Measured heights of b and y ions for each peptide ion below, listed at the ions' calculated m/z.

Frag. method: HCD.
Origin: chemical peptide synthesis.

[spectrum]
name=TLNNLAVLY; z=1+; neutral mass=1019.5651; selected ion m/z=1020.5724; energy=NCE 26
#Ion m/z,rel. int.,assignment
215.139,0.02,b2
295.165,0.03,y2
329.182,0.06,b3
394.234,0.01,y3
443.225,0.22,b4
465.271,0.01,y4
556.309,0.71,b5
627.346,0.71,b6
726.414,1.00,b7
806.441,0.02,y7
839.499,0.46,b8

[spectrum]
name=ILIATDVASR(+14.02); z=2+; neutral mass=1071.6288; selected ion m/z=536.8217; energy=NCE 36
#Ion m/z,rel. int.,assignment
189.135,0.09,y1
227.175,0.82,b2
276.167,0.03,y2
340.259,0.08,b3
347.204,0.11,y3
411.297,0.02,b4
446.272,0.39,y4
561.299,0.19,y5
662.347,0.55,y6
733.384,1.00,y7
846.468,0.93,y8
959.552,0.12,y9

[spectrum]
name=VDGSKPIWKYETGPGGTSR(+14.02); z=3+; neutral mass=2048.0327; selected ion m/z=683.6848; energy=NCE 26
#Ion m/z,rel. int.,assignment
189.135,0.04,y1
215.103,0.07,b2
294.659,0.08,y6++
359.156,0.06,b4
373.693,0.04,y8++
487.251,0.14,b5
491.257,0.06,y5
519.746,0.04,y10++
583.794,0.06,y11++
587.816,0.07,b10++
588.310,0.48,y6
645.331,0.45,y7
652.338,0.34,b11++
676.833,0.19,y12++
697.388,0.07,b7
702.862,0.16,b12++
731.372,0.24,b13++
746.379,0.44,y8
781.902,1.00,y14++
875.422,0.17,y9
883.467,0.18,b8
917.976,0.21,y17++
975.489,0.19,y18++
1011.562,0.14,b9
1038.485,0.24,y10